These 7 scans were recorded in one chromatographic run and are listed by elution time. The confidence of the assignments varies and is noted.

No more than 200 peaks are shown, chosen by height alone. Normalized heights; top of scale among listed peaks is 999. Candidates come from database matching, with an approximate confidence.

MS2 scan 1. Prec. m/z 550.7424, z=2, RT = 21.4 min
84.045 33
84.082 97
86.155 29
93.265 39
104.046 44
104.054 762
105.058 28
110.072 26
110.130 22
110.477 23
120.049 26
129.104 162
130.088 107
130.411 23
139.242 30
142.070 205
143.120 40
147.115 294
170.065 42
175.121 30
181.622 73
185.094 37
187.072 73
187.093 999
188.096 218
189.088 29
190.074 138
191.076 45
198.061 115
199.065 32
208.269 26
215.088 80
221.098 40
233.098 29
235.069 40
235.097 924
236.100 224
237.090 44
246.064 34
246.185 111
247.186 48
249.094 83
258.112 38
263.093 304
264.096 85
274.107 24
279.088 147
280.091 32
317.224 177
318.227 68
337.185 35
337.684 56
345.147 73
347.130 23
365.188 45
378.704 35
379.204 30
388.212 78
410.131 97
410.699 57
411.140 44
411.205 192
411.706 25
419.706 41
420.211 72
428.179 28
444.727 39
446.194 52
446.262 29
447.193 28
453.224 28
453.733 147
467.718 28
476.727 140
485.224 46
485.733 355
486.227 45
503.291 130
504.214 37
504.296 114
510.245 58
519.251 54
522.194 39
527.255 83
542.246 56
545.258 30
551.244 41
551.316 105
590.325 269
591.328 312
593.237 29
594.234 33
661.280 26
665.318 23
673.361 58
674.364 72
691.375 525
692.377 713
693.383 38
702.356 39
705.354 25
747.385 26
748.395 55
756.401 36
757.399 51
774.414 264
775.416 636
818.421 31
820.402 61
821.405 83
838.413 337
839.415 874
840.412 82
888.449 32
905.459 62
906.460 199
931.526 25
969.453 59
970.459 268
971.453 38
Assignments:
- 147.115: y1 +K
- 246.185: y2 +V
- 317.224: y3 +A
- 503.291: y5 +GE
- 590.325: y6 +S
- 691.375: y7 +T
- 838.413: y8 +M(ox)
- 419.706: y8²⁺
- 969.453: y9 +M
- 263.093: b2 +MM
- 410.131: b3 +M(ox)
- 129.104: y1-H2O
- 130.088: y1-NH3
- 673.361: y7-H2O
- 337.185: y7-H2O²⁺
- 774.414: y8-CH4SO
- 820.402: y8-H2O
- 905.459: y9-CH4SO
- 235.097: a2
- 258.112: int. GEA
- 274.107: int. SGE
- 345.147: int. SGEA
- 84.045: imm E-H2O
- 84.082: imm K-NH3
- 104.054: imm M
- 105.058: imm M+i
- 236.100: a2+i
- 264.096: b2+i
- 318.227: y3+i
Potential peptides:
  MMM(ox)TSGEAVK (confidence 0.99)
Chemical formula: C43H77N11O16S3
Bond coverage: 8 of 9
Measured neutral mass: 1099.470 Da
Residues whose order the peaks leave open: G6-E7

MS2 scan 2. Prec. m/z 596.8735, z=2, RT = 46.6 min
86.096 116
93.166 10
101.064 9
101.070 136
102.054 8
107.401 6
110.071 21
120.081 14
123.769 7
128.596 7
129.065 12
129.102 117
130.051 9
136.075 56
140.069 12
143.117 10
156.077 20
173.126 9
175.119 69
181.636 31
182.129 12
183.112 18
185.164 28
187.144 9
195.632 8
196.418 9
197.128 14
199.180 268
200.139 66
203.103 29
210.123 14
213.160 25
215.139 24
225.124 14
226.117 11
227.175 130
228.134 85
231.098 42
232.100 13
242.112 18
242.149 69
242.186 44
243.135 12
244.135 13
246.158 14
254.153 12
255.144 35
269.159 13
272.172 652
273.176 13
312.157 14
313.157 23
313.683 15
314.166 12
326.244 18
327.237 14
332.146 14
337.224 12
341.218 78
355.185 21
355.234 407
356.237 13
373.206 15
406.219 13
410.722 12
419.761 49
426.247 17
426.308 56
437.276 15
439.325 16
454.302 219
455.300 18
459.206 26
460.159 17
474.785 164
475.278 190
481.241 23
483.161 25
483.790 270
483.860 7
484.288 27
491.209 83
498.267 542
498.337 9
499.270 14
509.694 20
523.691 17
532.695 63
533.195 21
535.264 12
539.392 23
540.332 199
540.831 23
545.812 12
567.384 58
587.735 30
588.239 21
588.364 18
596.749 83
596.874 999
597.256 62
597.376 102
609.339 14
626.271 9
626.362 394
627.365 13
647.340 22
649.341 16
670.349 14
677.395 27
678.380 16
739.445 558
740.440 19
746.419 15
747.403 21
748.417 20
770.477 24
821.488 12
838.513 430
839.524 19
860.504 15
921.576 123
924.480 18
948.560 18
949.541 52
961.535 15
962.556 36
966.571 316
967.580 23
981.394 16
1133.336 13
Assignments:
- 175.119: y1 +R
- 272.172: y2 +P
- 498.267: y4 +PE
- 626.362: y5 +K
- 313.683: y5²⁺
- 739.445: y6 +L
- 838.513: y7 +V
- 419.761: y7²⁺
- 966.571: y8 +Q
- 483.790: y8²⁺
- 540.332: y9²⁺ +L
- 227.175: b2 +LL
- 355.234: b3 +Q
- 454.302: b4 +V
- 567.384: b5 +L
- 921.576: b8 +KPE
- 255.144: y2-NH3
- 481.241: y4-NH3
- 609.339: y5-NH3
- 821.488: y7-NH3
- 948.560: y8-H2O
- 949.541: y8-NH3
- 474.785: y8-H2O²⁺
- 475.278: y8-NH3²⁺
- 337.224: b3-H2O
- 437.276: b4-NH3
- 199.180: a2
- 327.237: a3
- 426.308: a4
- 539.392: a5
- 588.364: precursor-NH3²⁺
- 596.874: precursor²⁺
- 185.164: int. VL-CO
- 200.139: int. QV-CO
- 213.160: int. VL
- 228.134: int. QV
- 242.149: int. LQ
- 242.186: int. LK
- 341.218: int. LQV
- 86.096: imm L/I
- 101.070: imm Q
- 102.054: imm E
- 273.176: y2+i
- 356.237: b3+i
- 484.288: y8²⁺+i
- 499.270: y4+i
- 540.831: y9²⁺+i
- 597.376: precursor²⁺+i
- 627.365: y5+i
- 967.580: y8+i
Potential peptides:
  LLQVLKPEPR (confidence 0.99)
Chemical formula: C55H97N15O14
Bond coverage: 8 of 9
Measured neutral mass: 1191.732 Da
Residues whose order the peaks leave open: P7-E8

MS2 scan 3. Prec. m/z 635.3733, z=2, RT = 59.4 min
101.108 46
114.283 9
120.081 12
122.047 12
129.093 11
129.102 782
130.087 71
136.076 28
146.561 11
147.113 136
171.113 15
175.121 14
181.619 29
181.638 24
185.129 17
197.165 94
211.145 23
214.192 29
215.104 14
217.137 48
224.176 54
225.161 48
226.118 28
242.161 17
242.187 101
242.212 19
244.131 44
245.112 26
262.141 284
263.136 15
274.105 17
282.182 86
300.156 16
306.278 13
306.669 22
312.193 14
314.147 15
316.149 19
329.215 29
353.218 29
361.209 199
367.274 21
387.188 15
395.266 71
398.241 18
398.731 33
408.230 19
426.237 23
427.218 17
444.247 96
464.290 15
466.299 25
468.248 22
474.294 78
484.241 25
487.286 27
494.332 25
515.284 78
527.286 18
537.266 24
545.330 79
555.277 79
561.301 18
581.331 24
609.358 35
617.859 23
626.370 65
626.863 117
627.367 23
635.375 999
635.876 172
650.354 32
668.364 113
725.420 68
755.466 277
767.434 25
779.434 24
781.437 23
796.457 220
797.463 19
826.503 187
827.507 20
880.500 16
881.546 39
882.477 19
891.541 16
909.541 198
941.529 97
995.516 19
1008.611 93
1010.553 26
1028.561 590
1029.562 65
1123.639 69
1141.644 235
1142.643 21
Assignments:
- 147.113: y1 +K
- 262.141: y2 +D
- 361.209: y3 +V
- 474.294: y4 +I
- 545.330: y5 +A
- 755.466: y7 +PL
- 826.503: y8 +A
- 941.529: y9 +D
- 1028.561: y10 +S
- 1141.644: y11 +L
- 242.187: b2 +KL
- 329.215: b3 +S
- 444.247: b4 +D
- 515.284: b5 +A
- 306.669: b6²⁺ +P
- 725.420: b7 +L
- 796.457: b8 +A
- 398.731: b8²⁺
- 909.541: b9 +I
- 1008.611: b10 +V
- 1123.639: b11 +D
- 129.102: y1-H2O
- 130.087: y1-NH3
- 244.131: y2-H2O
- 245.112: y2-NH3
- 1010.553: y10-H2O
- 224.176: b2-H2O
- 225.161: b2-NH3
- 312.193: b3-NH3
- 426.237: b4-H2O
- 427.218: b4-NH3
- 779.434: b8-NH3
- 891.541: b9-H2O
- 101.108: a1
- 214.192: a2
- 487.286: a5
- 881.546: a9
- 626.370: precursor-H2O²⁺
- 626.863: precursor-NH3²⁺
- 635.375: precursor²⁺
- 185.129: int. LA
- 211.145: int. PL
- 215.104: int. VD
- 274.105: int. SDA
- 282.182: int. APL
- 316.149: int. LSD
- 353.218: int. APLA
- 387.188: int. LSDA
- 395.266: int. PLAI
- 494.332: int. PLAIV
- 609.358: int. PLAIVD
- 627.367: precursor-NH3²⁺+i
- 635.876: precursor²⁺+i
- 797.463: b8+i
- 827.507: y8+i
- 1029.562: y10+i
- 1142.643: y11+i
Potential peptides:
  KLSDAPLAIVDK (confidence 0.99)
Chemical formula: C57H100N14O18
Bond coverage: 11 of 11
Measured neutral mass: 1268.732 Da
Residues whose order the peaks leave open: none

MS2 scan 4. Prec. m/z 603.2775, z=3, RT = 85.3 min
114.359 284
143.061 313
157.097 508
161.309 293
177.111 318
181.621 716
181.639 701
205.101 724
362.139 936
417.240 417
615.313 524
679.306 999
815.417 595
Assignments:
- 417.240: y3 +ELR
- 679.306: y5 +M(ox)D
- 362.139: b3 +TME
- 615.313: y5-CH4SO
- 205.101: a2
Potential peptides:
  TMEINPENSIM(ox)DELR (confidence 0.60)
  anything else (confidence 0.40)
Measured neutral mass: 1806.811 Da

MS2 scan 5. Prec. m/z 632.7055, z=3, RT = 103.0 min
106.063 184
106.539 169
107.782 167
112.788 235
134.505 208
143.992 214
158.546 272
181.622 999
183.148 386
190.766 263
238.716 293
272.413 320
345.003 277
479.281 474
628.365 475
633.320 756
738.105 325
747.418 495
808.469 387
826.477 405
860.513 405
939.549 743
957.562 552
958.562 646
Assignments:
- 747.418: y7
- 860.513: y8 +L
- 957.562: y9 +P
- 479.281: y9²⁺
- 628.365: b6
- 826.477: b8 +PT
- 939.549: b9 +L
- 808.469: b8-H2O
- 958.562: y9+i
Potential peptides:
  KGLLTDPTLPLLTDSALK (confidence 0.90)
Chemical formula: C86H150N20O27
Bond coverage: 5 of 17
Measured neutral mass: 1895.095 Da
Residues whose order the peaks leave open: K1-D6, P7-T8, L12-K18

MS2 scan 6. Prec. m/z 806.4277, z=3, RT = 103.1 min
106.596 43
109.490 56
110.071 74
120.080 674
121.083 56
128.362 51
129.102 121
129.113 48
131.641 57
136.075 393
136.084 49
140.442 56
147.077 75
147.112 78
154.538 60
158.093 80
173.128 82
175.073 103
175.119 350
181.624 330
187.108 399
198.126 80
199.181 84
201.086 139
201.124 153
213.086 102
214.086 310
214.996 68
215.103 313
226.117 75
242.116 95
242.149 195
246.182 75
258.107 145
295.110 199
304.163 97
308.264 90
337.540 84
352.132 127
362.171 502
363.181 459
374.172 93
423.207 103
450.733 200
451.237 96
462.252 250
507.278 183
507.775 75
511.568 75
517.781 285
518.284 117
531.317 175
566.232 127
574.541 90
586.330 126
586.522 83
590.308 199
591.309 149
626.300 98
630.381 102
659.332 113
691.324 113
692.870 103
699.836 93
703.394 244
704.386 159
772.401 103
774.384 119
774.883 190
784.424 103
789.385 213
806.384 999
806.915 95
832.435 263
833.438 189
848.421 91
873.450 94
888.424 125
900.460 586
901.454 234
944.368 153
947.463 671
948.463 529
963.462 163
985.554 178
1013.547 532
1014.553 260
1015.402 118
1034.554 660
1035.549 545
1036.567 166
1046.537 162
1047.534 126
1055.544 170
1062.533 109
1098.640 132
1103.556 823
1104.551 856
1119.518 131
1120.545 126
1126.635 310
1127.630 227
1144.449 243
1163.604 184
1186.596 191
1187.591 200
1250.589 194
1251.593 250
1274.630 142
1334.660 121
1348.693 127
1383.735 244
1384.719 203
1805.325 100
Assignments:
- 147.112: y1 +K
- 246.182: y2 +V
- 173.128: y3²⁺ +V
- 531.317: y5 +GE
- 630.381: y6 +V
- 1034.554: y10
- 517.781: y10²⁺
- 1163.604: y11 +E
- 201.124: b3²⁺ +MLR
- 659.332: b5 +EE
- 772.401: b6 +L
- 900.460: b7 +Q
- 450.733: b7²⁺
- 1013.547: b8 +L
- 507.278: b8²⁺
- 1126.635: b9 +L
- 1383.735: b11 +QE
- 129.102: y1-H2O
- 1274.630: y12-NH3
- 985.554: a8
- 1098.640: a9
- 242.116: int. PGS
- 129.113: imm R
- 136.075: imm Y
- 451.237: b7²⁺+i
- 518.284: y10²⁺+i
- 1014.553: b8+i
- 1035.549: y10+i
- 1127.630: b9+i
Potential peptides:
  MLREELQLLQEPGSYVGEVVK (confidence 0.99)
Chemical formula: C107H177N27O34S
Bond coverage: 13 of 20
Measured neutral mass: 2416.261 Da
Residues whose order the peaks leave open: M1-R3, P12-Y15, G17-E18

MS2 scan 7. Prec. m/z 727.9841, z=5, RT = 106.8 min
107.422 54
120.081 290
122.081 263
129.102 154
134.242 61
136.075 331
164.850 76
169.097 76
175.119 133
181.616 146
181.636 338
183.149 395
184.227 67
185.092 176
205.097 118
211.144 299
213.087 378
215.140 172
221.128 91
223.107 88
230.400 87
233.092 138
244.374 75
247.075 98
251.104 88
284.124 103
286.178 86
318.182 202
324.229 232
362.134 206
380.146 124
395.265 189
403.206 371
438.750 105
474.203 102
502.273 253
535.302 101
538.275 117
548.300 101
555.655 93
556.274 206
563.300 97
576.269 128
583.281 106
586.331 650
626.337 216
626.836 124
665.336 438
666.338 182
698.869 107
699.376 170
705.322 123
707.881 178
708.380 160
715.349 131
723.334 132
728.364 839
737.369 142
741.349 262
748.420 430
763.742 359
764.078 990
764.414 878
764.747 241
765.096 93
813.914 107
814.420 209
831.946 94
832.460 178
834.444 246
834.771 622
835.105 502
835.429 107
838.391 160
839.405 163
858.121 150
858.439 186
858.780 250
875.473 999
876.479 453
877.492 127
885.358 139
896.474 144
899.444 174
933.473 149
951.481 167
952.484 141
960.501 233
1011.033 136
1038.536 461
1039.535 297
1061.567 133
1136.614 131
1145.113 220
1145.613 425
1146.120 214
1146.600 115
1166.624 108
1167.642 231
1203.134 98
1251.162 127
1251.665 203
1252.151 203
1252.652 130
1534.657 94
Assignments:
- 175.119: y1 +R
- 403.206: y4 +GGN
- 502.273: y5 +V
- 665.336: y6 +Y
- 875.473: y8 +PI
- 1038.536: y9 +Y
- 1166.624: y10 +K
- 831.946: y14²⁺
- 1145.113: y20²⁺
- 763.742: y20³⁺
- 1251.162: y22²⁺ +PD
- 834.444: y22³⁺
- 858.121: y23³⁺ +A
- 251.104: b2 +YS
- 380.146: b3 +E
- 741.349: b6 +ITF
- 838.391: b7 +P
- 951.481: b8 +I
- 737.369: b20³⁺
- 858.439: y8-NH3
- 1136.614: y20-NH3²⁺
- 233.092: b2-H2O
- 362.134: b3-H2O
- 576.269: b5-H2O
- 723.334: b6-H2O
- 933.473: b8-H2O
- 223.107: a2
- 284.124: int. APD
- 324.229: int. PIL
- 395.265: int. PILA
- 120.081: imm F
- 136.075: imm Y
- 666.338: y6+i
- 834.771: y22³⁺+i
- 835.105: y22³⁺+2i
- 876.479: y8+i
- 952.484: b8+i
- 1039.535: y9+i
- 1145.613: y20²⁺+i
- 1146.120: y20²⁺+2i
- 1251.665: y22²⁺+i
Potential peptides:
  YSEITFPILAPDPATNKDVHFLKYPIYVGGNR (confidence 0.99)
Chemical formula: C171H255N41O47
Bond coverage: 17 of 31
Measured neutral mass: 3634.884 Da
Residues whose order the peaks leave open: Y1-S2, I4-F6, P11-D12, P13-D18, V19-H20, F21-L22, P25-I26, G29-N31

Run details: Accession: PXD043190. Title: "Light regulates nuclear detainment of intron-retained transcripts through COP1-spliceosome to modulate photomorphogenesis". The sample material stems from Arabidopsis thaliana. Sample conditions: genotype: DCS3 overexpression (HA tag); treatment: immunoprecipitation bait DCS3 (HA tag). Enzyme used for proteolysis: trypsin. Instrument: Orbitrap Fusion; fragmentation: HCD.